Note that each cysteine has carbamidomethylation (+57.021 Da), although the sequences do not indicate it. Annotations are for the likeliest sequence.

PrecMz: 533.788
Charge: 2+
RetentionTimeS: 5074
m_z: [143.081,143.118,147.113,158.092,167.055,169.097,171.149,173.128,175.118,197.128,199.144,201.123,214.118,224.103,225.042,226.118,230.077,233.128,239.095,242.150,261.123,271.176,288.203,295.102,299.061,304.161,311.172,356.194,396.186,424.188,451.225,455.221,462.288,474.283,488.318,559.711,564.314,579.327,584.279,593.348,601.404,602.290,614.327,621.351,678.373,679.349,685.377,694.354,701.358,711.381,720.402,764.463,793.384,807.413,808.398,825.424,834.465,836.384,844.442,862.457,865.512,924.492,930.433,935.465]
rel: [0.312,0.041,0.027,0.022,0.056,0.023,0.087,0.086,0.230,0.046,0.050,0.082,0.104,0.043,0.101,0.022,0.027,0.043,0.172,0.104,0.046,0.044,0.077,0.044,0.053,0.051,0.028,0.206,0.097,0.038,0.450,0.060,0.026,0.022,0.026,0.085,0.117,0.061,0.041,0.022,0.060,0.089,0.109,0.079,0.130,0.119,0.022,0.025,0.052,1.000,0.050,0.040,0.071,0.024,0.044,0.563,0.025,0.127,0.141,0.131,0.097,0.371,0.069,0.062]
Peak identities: 175.118 -> y1+ +R | 288.203 -> y2+ +L | 614.327 -> y4+ +YY | 711.381 -> y5+ +P | 825.424 -> y6+ +N | 924.492 -> y7+ +V | 143.081 -> b1+ +[Carbamyl]-V | 242.150 -> b2+ +V | 356.194 -> b3+ +N | 158.092 -> y1-NH3+ | 271.176 -> y2-NH3+ | 694.354 -> y5-NH3+ | 808.398 -> y6-NH3+ | 214.118 -> int. VN | 233.128 -> int. PY-CO | 261.123 -> int. PY | 311.172 -> int. VNP | 424.188 -> int. PYY
Assignment: [Carbamyl]-VVNPYYLR [99%]
Chemical formula: C50H75N13O13
Bonds covered: 6 of 7
Organism: Homo sapiens
Order not shown by the fragments: none

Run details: The sample originates from Homo sapiens. Recorded for this sample: strain: NB4; material: cells; medium: RPMI-1640; method: label-free nanoLC-MS/MS, Q Exactive, Top10 HCD. Digestion of the proteins employed trypsin. Tandem mass spectra were obtained by HCD.